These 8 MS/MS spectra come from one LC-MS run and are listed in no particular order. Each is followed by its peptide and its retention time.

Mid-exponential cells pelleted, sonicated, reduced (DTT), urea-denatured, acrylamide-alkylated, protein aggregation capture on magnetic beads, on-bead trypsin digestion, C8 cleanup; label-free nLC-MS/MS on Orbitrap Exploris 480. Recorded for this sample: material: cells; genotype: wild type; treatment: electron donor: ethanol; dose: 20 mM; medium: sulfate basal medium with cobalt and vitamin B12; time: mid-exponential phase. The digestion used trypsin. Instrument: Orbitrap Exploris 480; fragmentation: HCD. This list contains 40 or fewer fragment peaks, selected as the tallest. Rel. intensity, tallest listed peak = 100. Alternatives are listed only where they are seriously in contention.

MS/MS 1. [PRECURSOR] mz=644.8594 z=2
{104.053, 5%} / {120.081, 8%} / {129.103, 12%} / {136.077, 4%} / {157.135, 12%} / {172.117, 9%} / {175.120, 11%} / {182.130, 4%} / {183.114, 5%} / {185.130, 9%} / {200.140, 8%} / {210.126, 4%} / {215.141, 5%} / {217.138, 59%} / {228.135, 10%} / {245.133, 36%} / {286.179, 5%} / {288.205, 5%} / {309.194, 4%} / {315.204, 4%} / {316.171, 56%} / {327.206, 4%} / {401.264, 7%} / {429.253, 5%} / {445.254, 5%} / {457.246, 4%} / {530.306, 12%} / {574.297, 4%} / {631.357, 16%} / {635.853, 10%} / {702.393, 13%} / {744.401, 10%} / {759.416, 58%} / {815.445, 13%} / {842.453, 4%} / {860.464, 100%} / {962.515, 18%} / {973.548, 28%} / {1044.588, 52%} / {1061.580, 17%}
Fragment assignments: 860.46 -> y9, 217.14 -> a2, 759.42 -> b8, 316.17 -> b3, 1044.59 -> y11, 245.13 -> b2, 973.55 -> y10, 631.36 -> y6, 702.39 -> y7, 530.31 -> b5, 157.14 -> internal IA-CO, 175.12 -> y1, 635.85 -> parent-H2O++, 185.13 -> internal IA, 401.26 -> a4, 286.18 -> internal AIT, 215.14 -> internal IT, 104.05 -> imm M, 429.25 -> b4, 842.45 -> y9-H2O
Best candidate: MIAITGATGQLGR - 99%
Elution time: 24.7 minutes

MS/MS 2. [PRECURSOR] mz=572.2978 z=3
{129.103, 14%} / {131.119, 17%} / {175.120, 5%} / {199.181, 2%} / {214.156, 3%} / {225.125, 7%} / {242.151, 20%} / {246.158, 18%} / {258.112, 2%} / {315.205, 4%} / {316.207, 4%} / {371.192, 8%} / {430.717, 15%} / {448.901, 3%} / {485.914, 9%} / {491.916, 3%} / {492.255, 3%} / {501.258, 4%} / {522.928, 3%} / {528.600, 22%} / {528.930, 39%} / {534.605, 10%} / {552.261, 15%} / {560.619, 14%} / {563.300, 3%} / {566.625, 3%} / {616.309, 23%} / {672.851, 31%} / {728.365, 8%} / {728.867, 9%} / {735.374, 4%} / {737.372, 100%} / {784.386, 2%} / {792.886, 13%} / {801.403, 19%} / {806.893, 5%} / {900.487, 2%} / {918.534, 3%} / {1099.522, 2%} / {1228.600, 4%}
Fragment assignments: 737.37 -> y12++, 672.85 -> y11++, 616.31 -> y10++, 242.15 -> b2, 801.40 -> y13++, 246.16 -> y2, 430.72 -> y7++, 552.26 -> y9++, 792.89 -> y13-NH3++, 534.61 -> y13+++, 728.87 -> y12-NH3++, 728.37 -> y12-H2O++, 371.19 -> b3, 225.13 -> b2-NH3, 175.12 -> y1, 735.37 -> b12++, 566.63 -> parent-NH3+++, 492.26 -> y12+++ isotope, 214.16 -> a2, 448.90 -> y11+++, 491.92 -> y12+++, 258.11 -> internal QE
Best candidate: LQELKNEEREAEAR - 99%
Elution time: 10.4 minutes

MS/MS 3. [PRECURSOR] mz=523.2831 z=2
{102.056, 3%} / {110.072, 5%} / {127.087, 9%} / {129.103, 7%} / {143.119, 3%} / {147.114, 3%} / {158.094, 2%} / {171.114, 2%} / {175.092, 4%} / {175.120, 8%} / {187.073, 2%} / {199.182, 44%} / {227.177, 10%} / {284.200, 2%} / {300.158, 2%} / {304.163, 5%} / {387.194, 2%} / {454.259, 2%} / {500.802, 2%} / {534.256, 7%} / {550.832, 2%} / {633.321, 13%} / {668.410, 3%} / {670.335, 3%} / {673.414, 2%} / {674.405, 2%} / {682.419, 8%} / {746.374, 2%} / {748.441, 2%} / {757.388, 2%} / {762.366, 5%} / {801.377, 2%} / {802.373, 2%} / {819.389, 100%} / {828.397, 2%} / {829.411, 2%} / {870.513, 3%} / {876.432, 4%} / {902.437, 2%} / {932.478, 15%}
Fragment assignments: 819.39 -> y7, 199.18 -> a2, 932.48 -> y8, 633.32 -> y5, 227.18 -> b2, 175.12 -> y1, 534.26 -> y4, 304.16 -> y2, 762.37 -> y6, 102.06 -> imm E, 143.12 -> internal IG-CO, 284.20 -> b3, 171.11 -> internal IG, 300.16 -> internal IGE, 801.38 -> y7-H2O, 187.07 -> internal GE, 158.09 -> y1-NH3
Best candidate: IIGEVTEER - 99%
Elution time: 14.1 minutes

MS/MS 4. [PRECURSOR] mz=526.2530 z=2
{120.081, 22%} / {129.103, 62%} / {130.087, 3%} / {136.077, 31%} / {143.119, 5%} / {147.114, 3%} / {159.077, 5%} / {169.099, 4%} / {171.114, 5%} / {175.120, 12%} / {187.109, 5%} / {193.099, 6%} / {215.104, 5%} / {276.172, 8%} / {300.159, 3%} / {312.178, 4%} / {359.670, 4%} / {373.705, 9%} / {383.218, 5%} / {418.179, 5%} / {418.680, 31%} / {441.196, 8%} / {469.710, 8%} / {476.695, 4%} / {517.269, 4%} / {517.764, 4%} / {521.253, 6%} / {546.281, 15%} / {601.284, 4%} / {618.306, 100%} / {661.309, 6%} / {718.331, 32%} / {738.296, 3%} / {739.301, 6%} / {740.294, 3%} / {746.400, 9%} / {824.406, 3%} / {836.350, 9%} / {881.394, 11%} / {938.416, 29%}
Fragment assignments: 718.33 -> y6, 136.08 -> imm Y, 938.42 -> y8, 546.28 -> y4, 175.12 -> y1, 881.39 -> y7, 441.20 -> y7++, 469.71 -> y8++, 661.31 -> y5, 143.12 -> a2, 171.11 -> b2, 383.22 -> y3, 359.67 -> y6++, 312.18 -> y2
Best candidate: LGYGDYAHR - 99%
Elution time: 13.5 minutes

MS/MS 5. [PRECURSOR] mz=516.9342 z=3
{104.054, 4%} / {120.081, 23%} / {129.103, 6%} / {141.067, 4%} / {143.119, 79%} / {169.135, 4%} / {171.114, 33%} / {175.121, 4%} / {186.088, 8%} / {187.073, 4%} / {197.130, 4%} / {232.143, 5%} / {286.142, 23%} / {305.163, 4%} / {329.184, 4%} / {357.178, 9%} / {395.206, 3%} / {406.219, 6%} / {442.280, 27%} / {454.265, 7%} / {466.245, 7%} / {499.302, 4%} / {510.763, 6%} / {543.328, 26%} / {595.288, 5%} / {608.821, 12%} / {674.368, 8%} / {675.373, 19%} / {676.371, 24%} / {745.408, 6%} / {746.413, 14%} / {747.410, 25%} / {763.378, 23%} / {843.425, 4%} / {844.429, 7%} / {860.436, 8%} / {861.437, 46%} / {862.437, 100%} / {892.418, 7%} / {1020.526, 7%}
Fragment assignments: 763.38 -> y7, 120.08 -> imm F, 608.82 -> y11++, 186.09 -> b3, 466.25 -> y4, 892.42 -> y8, 1020.53 -> y9, 510.76 -> y9++, 595.29 -> y5, 232.14 -> y2, 329.18 -> b7++, 175.12 -> y1, 395.21 -> y3
Best candidate: GGAFPVKEPAEAYGR - 99%
Looks chimeric with: AVDAMTPIGR [z=2] - 171.11 -> b2, 286.14 -> b3, 357.18 -> b4, 442.28 -> y4, 543.33 -> y5, 674.37 -> y6, 745.41 -> y7, 860.44 -> y8
Elution time: 18.3 minutes

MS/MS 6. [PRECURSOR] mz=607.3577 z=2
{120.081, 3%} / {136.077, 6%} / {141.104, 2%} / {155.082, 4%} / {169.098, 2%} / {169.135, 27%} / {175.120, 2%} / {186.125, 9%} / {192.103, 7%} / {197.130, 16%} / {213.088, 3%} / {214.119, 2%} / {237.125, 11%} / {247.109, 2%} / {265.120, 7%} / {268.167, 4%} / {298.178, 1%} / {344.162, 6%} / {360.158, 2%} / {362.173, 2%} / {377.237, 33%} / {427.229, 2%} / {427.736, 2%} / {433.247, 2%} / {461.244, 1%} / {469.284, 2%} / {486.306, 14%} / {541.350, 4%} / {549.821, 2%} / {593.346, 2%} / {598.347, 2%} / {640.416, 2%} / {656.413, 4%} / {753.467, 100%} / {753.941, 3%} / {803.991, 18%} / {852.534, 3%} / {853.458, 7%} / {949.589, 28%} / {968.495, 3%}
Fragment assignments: 753.47 -> y7, 377.24 -> y7++, 949.59 -> y9, 169.14 -> internal PV-CO, 197.13 -> internal PV, 486.31 -> y4, 237.13 -> a2, 265.12 -> b2, 344.16 -> b3-H2O, 136.08 -> imm Y, 656.41 -> y6, 268.17 -> internal PGI, 155.08 -> internal PG, 852.53 -> y8, 433.25 -> a4, 175.12 -> y1, 362.17 -> b3, 247.11 -> b2-H2O, 469.28 -> y4-NH3, 598.35 -> parent-H2O++, 461.24 -> b4, 298.18 -> internal TPV
Best candidate: YTPVPGIPTLR - 99%
Looks chimeric with: FPDPYYIAAR [z=2] - 360.16 -> b3, 593.35 -> y5, 853.46 -> y7, 968.50 -> y8
Elution time: 28.6 minutes

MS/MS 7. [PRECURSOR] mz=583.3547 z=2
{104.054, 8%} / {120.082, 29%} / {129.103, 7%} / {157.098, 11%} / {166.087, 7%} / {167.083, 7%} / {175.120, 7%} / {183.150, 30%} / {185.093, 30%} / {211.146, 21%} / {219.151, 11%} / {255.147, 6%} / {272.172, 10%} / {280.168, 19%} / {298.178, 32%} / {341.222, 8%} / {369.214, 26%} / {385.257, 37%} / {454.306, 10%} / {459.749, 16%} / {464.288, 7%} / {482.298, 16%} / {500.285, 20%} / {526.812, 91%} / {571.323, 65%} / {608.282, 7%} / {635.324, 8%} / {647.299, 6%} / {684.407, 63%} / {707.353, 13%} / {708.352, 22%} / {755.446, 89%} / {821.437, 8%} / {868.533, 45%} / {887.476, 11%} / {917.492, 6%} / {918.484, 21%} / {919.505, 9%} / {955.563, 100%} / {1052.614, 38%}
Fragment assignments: 955.56 -> y9, 526.81 -> y10++, 755.45 -> y7, 571.32 -> y5, 684.41 -> y6, 868.53 -> y8, 1052.61 -> y10, 385.26 -> y3, 298.18 -> b3, 183.15 -> a2, 185.09 -> internal PS, 369.21 -> internal PSLA, 211.15 -> b2, 500.29 -> y4, 280.17 -> b3-H2O, 482.30 -> b5, 157.10 -> internal PS-CO, 454.31 -> a5, 272.17 -> y2, 175.12 -> y1, 167.08 -> internal PS-H2O, 464.29 -> b5-H2O, 255.15 -> y2-NH3
Best candidate: IPSLALADLPR - 99%
Elution time: 32.4 minutes

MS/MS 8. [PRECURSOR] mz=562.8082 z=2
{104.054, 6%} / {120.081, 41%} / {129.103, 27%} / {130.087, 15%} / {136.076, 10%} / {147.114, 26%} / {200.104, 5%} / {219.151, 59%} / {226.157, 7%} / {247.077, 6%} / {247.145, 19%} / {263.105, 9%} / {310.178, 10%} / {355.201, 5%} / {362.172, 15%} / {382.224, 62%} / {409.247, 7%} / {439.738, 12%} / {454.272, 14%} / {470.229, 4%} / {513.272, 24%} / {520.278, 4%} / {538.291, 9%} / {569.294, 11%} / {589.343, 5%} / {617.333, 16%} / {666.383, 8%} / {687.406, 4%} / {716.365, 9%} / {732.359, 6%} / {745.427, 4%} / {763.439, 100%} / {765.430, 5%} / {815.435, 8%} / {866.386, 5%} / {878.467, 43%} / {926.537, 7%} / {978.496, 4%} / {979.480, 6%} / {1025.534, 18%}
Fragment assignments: 763.44 -> y6, 382.22 -> y6++, 219.15 -> a2, 878.47 -> y7, 120.08 -> imm F, 129.10 -> y1-H2O, 147.11 -> y1, 513.27 -> y8++, 247.15 -> b2, 1025.53 -> y8, 617.33 -> internal PKEVY, 362.17 -> b3, 130.09 -> y1-NH3, 454.27 -> internal PKEV, 439.74 -> y7++, 136.08 -> imm Y, 310.18 -> y2, 263.11 -> internal FD, 538.29 -> y4, 716.37 -> b6, 815.44 -> b7, 666.38 -> y5, 226.16 -> internal PK, 409.25 -> y3, 355.20 -> internal PKE, 978.50 -> b8, 470.23 -> internal DPKE, 745.43 -> y6-H2O, 520.28 -> y4-H2O
Best candidate: VFDPKEVYK - 99%
Elution time: 17.2 minutes